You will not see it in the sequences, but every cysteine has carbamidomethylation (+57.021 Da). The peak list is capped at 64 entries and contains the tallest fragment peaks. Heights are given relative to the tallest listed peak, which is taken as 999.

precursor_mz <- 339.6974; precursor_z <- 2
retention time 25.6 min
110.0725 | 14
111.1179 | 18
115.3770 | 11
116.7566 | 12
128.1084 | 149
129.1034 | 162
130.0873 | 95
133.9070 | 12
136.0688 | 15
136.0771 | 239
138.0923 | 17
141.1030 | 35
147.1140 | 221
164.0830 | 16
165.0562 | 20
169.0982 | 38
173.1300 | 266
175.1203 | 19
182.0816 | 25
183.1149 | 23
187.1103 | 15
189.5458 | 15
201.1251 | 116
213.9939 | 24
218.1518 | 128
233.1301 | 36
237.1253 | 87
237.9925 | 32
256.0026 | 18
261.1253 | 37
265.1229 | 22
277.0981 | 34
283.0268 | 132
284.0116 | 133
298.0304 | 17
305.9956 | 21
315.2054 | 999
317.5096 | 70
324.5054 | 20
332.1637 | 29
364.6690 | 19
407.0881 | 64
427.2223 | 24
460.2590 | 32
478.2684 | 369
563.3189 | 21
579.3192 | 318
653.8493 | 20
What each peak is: 129.1034 y1-H2O | 130.0873 y1-NH3 | 136.0771 imm. Y | 141.1030 internal-PA-CO | 147.1140 y1 | 169.0982 internal-PA | 173.1300 a2 | 183.1149 b2-H2O | 201.1251 b2 | 218.1518 y2 | 233.1301 internal-YP-CO | 237.1253 internal-TY-CO | 261.1253 internal-YP | 265.1229 internal-TY | 315.2054 y3 | 332.1637 internal-YPA | 460.2590 y4-H2O | 478.2684 y4 | 579.3192 y5
Potential peptides:
1. VTYPAK, 0.99
Molecular formula: C32H51N7O9
Monoisotopic mass: 677.3748 Da
Matched intensity: 76%
Bonds covered: 5 of 5
Species: Homo sapiens
Neutral mass: 677.380 Da
Stretches of unproven order: none

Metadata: Sampled organism(s): Homo sapiens. Proteins were proteolysed with trypsin. These are HCD spectra.